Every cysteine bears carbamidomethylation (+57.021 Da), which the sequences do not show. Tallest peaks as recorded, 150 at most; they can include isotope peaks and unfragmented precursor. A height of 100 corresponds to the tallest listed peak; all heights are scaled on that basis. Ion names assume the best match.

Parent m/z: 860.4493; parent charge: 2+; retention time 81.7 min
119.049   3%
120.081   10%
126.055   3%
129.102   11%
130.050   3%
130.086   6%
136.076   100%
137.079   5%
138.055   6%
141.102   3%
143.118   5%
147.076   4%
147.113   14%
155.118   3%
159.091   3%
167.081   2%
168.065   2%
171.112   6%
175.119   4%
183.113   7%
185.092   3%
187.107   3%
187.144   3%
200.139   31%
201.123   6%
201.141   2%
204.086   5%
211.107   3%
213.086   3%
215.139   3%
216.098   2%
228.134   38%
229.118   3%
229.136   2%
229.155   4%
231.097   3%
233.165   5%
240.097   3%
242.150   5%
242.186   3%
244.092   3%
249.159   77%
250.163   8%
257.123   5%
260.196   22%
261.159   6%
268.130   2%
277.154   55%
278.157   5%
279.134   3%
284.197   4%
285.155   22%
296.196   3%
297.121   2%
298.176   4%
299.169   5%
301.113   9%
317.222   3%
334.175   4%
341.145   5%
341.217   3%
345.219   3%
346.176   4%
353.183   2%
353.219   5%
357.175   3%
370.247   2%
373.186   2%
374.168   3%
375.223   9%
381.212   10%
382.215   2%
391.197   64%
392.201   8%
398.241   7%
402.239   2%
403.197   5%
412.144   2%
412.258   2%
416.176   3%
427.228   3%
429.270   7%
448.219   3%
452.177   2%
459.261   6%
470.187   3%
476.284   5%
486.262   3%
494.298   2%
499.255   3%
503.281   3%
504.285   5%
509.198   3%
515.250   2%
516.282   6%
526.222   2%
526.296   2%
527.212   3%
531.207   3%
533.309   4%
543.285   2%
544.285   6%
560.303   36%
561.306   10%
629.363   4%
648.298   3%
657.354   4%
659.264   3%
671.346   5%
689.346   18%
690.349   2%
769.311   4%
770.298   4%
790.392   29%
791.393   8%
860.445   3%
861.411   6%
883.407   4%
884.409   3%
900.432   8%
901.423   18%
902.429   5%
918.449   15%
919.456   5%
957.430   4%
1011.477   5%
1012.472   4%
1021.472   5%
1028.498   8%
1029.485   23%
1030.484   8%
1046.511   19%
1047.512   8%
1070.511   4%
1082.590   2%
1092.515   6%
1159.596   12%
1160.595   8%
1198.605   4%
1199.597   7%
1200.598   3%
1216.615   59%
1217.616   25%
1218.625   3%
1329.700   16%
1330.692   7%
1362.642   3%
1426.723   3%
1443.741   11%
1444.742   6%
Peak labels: 147.113 [y1] | 260.196 [y2] | 375.223 [y3] | 503.281 [y4] | 560.303 [y5] | 689.346 [y6] | 790.392 [y7] | 918.449 [y8] | 1046.511 [y9] | 1159.596 [y10] | 1216.615 [y11] | 1329.700 [y12] | 1443.741 [y13] | 277.154 [b2] | 391.197 [b3] | 504.285 [b4] | 129.102 [y1-H2O] | 130.086 [y1-NH3] | 242.186 [y2-H2O] | 900.432 [y8-H2O] | 901.423 [y8-NH3] | 1028.498 [y9-H2O] | 1029.485 [y9-NH3] | 515.250 [y9-NH3²⁺] | 1198.605 [y11-H2O] | 1426.723 [y13-NH3] | 373.186 [b3-H2O] | 374.168 [b3-NH3] | 657.354 [b6-NH3] | 1199.597 [b11-H2O] | 249.159 [a2] | 476.284 [a4] | 860.445 [parent²⁺] | 143.118 [int LG-CO] | 171.112 [int LG] | 200.139 [int LN-CO] | 201.123 [int DL-CO] | 213.086 [int TE-H2O] | 216.098 [int QD-CO] | 228.134 [int LN] | 229.118 [int DL] | 231.097 [int TE] | 242.150 [int LQ] | 244.092 [int QD] | 257.123 [int QQ] | 284.197 [int LGL] | 285.155 [int NLG] | 299.169 [int GLQ] | 301.113 [int GQD] | 341.217 [int LNL] | 357.175 [int QDL] | 398.241 [int LNLG] | 412.258 [int LGLQ] | 416.176 [int QTEG] | 427.228 [int GLQQ] | 136.076 [imm. Y] | 137.079 [imm. Y M+1] | 201.141 [int LN-CO M+1] | 229.136 [int LN M+1] | 250.163 [a2 M+1] | 278.157 [b2 M+1] | 392.201 [b3 M+1] | 561.306 [y5 M+1] | 690.349 [y6 M+1] | 791.393 [y7 M+1] | 902.429 [y8-NH3 M+1] | 919.456 [y8 M+1] | 1030.484 [y9-NH3 M+1] | 1047.512 [y9 M+1] | 1160.595 [y10 M+1] | 1200.598 [b11-H2O M+1] | 1217.616 [y11 M+1] | 1218.625 [y11 M+2] | 1444.742 [y13 M+1]
Peptide call: YLNLGLQQTEGQDLK [99%]
Modified residues: none
Molecular formula: C75H122N20O26
Monoisotopic mass: 1718.8839 Da
Share of listed intensity explained: 77%
Bond coverage: 13 of 14
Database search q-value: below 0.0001
Taxon: Danio rerio
Order taken from the database: Y1-L2

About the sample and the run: Biological source: Danio rerio. Conditions of this sample: material: whole larvae; time: 6 days post fertilization. The protease here was trypsin. Instrument: Q Exactive.